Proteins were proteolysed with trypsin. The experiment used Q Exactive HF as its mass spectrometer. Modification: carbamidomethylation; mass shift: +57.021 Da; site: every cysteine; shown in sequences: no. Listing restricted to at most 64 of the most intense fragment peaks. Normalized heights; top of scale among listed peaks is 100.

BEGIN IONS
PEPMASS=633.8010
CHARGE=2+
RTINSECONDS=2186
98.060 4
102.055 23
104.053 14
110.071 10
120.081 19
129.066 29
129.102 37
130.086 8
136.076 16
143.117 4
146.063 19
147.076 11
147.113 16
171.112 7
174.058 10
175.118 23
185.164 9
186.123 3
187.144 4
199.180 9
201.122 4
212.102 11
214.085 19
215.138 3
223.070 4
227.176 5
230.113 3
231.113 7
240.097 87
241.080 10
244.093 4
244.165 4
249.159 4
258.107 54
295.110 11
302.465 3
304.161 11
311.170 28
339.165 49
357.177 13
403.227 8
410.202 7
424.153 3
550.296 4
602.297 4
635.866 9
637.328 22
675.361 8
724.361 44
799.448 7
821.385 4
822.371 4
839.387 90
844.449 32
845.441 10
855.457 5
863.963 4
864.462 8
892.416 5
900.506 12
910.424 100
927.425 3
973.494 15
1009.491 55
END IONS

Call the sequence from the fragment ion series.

The uncharged mass of the precursor at m/z 633.8010 (2+) is 1265.587 Da.

From the C-terminus, the y series, with water plus one proton (19.018) as its origin:
y1 175.118: +156.100 = R
y2 304.161: +129.043 = E
y3 403.227: +99.066 = V
y4 550.296: +147.069 = F
y5 637.328: +87.032 = S
y6 724.361: +87.033 = S
y7 839.387: +115.026 = a gap consistent with D
y8 910.424: +71.037 = A
y9 1009.491: +99.067 = V
Gap between the last y ion and the whole peptide (MH+): 257.10 = a gap (could be A + W, or E + Q, in either order)

In the b series, reading runs from the N-terminus and begins at a proton (1.007):
b2 258.107: +257.100 = a gap (could be A + W, or C(+57.02) + P, or E + Q, in either order)
b3 357.177: +99.070 = V

Partial sequence: <257.100>VA<115.026>SSFVER.

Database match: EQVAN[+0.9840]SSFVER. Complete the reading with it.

- EQ: calculated 257.101, observed 257.100
- N[+0.9840]: calculated 115.027, observed 115.026
Total: 1265.589 Da calculated, 1265.587 Da from the precursor.

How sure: 99%
Peak labels:
102.055	a1
120.081	imm. F
143.117	internal-VA-CO
171.112	internal-VA
175.118	y1
230.113	a2
240.097	b2-H2O
241.080	b2-NH3
258.107	b2
304.161	y2
339.165	b3-H2O
357.177	b3
403.227	y3
410.202	b4-H2O
550.296	y4
637.328	y5
724.361	y6
839.387	y7
892.416	y8-H2O
910.424	y8
1009.491	y9